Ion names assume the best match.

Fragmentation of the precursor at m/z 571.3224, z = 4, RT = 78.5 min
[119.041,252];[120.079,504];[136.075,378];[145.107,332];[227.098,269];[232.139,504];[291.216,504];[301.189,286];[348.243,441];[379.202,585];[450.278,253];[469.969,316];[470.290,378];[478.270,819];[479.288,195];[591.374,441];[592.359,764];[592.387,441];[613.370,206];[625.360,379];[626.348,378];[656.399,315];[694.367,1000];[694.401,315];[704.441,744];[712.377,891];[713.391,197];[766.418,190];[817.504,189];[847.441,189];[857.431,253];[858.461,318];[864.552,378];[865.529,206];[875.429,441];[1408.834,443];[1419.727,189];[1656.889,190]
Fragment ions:
120.079: imm F
136.075: imm Y
232.139: b_1
291.216: y_1
348.243: y_2
379.202: b_2
450.278: a_3
478.270: b_3
591.374: y_8^2
592.359: y_4
694.367: b_5-H2O
712.377: b_5
847.441: a_6
857.431: b_6-H2O
864.552: y_5
875.429: b_6
Peptide call: [iTRAQ4plex]-SFVFSYPEAFVK[iTRAQ4plex]PFGK[iTRAQ4plex]
How sure: confident
Calculated monoisotopic mass: 2281.2512 Da
Mass error: +4.0 ppm
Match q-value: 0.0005
Residues whose order the peaks leave open: F4-S5, P7-E8, A9-V11, P13-F14

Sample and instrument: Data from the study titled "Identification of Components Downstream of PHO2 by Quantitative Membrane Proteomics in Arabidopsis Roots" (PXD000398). Species: Arabidopsis thaliana. Protein cleavage by trypsin. Instrument: TripleTOF 5600.